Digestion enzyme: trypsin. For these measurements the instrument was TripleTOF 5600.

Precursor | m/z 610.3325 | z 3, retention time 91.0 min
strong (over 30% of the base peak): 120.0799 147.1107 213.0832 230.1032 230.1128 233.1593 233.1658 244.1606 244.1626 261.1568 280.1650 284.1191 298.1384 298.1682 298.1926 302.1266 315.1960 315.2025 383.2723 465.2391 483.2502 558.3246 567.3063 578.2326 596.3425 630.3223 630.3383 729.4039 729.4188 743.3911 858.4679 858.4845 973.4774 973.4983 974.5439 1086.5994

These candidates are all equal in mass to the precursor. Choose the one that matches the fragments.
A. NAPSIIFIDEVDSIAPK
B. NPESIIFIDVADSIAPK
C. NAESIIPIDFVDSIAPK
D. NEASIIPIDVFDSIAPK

Option A, NAPSIIFIDEVDSIAPK. Match counts for b and y ions: 9 for A, 4 for B, 5 for C and 4 for D.

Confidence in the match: 99%
Peaks accounted for: y1 +K = 147.11, y2 +P = 244.16, y3 +A = 315.20, y6 +DSI = 630.34, y7 +V = 729.42, y8 +E = 858.47, y9 +D = 973.48, b5 = 483.25, b6 +I = 596.34, b7 +F = 743.39, b5-H2O = 465.24, int(PSIIF) = 558.32, imm(F) = 120.08